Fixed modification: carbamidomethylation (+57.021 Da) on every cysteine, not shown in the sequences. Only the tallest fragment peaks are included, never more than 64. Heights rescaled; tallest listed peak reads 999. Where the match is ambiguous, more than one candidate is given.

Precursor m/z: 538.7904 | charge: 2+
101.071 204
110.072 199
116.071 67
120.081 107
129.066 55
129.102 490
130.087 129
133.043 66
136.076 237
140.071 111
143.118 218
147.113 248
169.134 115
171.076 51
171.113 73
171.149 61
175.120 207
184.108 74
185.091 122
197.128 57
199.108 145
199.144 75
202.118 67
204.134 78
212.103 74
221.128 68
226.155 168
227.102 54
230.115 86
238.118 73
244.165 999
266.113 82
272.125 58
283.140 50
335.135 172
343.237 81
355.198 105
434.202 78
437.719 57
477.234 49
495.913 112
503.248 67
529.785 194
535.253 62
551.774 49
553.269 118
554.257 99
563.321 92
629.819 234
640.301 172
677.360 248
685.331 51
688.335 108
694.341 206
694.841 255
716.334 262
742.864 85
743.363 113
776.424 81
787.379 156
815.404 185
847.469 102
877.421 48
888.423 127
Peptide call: QTAVNGYVPK [near certain, 99%]
PTMs: none
Calculated mass: 1075.5662 Da
Matched intensity: 56%
Backbone bonds with an ion: 7 of 9
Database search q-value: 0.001
Protein: Sucrase-isomaltase, intestinal (Sis, F8VQM5)
Specificity: one end was not made by the enzyme
Fragment assignments: a1 = 101.071, y1-H2O = 129.102, y1-NH3 = 130.087, imm Y = 136.076, int. AV-CO = 143.118, y1 = 147.113, int. VP-CO = 169.134, int. AV = 171.113, int. VP = 197.128, a2 = 202.118, b2-H2O = 212.103, y2-H2O = 226.155, b2 = 230.115, y2 = 244.165, b3-H2O = 283.140, int. NGY = 335.135, y3 = 343.237, int. VNGY = 434.202, parent-H2O++ = 529.785, b6-H2O = 553.269, b6-NH3 = 554.257, y5 = 563.321, y6 = 677.360, b7-H2O = 716.334, y7 = 776.424, b8-H2O = 815.404, y8 = 847.469

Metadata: Species: Mus musculus. Sample details: genotype: wild type; material: intestine; extract: integral membrane fraction (carbonate-extracted); time: adult. The peptides come from proteins digested with trypsin.